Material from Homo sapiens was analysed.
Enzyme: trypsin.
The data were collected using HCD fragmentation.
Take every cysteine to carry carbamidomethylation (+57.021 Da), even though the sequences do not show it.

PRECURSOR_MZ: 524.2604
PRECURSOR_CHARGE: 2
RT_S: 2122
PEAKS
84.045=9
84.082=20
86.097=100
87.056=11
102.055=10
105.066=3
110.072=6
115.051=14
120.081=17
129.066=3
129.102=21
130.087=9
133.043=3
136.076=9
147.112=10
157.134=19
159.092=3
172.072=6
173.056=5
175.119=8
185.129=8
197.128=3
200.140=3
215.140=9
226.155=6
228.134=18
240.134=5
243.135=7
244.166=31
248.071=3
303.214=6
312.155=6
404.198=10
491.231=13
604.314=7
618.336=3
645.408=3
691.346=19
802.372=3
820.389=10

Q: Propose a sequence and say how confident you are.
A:
  [Carbamyl]-ALESLSCPK, probability 99%

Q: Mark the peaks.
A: 84.045 [imm(E-H2O)], 84.082 [imm(K-NH3)], 86.097 [imm(L/I)], 87.056 [a1], 102.055 [imm(E)], 115.051 [b1], 129.102 [y1-H2O], 130.087 [y1-NH3], 133.043 [imm(C(cam))], 147.112 [y1], 200.140 [a2], 215.140 [int(LE-CO)], 226.155 [y2-H2O], 228.134 [b2], 243.135 [int(LE)], 244.166 [y2], 248.071 [int(SC)], 404.198 [y3], 491.231 [y4], 604.314 [y5], 691.346 [y6], 802.372 [y7-H2O], 820.389 [y7]

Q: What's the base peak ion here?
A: The peak at m/z 86.097 is the ion imm(L/I), which here means the immonium ion of leucine or isoleucine.

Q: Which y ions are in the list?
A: y1, y2, y3, y4, y5, y6 and y7.